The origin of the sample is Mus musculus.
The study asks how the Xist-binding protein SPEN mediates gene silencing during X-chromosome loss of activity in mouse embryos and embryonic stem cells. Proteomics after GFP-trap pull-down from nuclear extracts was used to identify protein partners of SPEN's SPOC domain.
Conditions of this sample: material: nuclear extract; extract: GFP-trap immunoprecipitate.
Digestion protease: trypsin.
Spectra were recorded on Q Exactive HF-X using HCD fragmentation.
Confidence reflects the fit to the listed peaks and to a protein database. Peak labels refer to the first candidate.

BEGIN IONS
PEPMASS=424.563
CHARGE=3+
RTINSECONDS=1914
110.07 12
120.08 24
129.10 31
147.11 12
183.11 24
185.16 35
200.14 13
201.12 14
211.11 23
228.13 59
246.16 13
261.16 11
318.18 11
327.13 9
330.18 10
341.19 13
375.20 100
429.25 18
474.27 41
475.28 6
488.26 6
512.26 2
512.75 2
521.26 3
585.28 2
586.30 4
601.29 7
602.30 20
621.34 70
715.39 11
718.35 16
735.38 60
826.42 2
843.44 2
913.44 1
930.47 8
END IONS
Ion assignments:
147.11  y1 +K
341.19  y3 +HG
488.26  y4 +F
602.30  y5 +N
715.39  y6 +I
843.44  y7 +Q
930.47  y8 +S
129.10  y1-H2O
585.28  y5-NH3
826.42  y7-NH3
913.44  y8-NH3
521.26  y9-H2O 2+
185.16  a2
512.26  internal-INFH
110.07  immonium H
120.08  immonium F
First choice: IVESQINFHGK, probability 99%
Modified residues: none; Calculated monoisotopic mass: 1270.6670 Da; Explained intensity: 27%; Bonds covered: 7 of 10; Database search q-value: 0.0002; Source protein: Deleted in azoospermia-like (Dazl, Q64368); Residues: 96-106; Organism: Mus musculus
Likely also present: INFVGGNK (2+), giving b2 228.13, y2 261.16, y3 318.18, y4 375.20, b4 474.27, y6 621.34, y7 735.38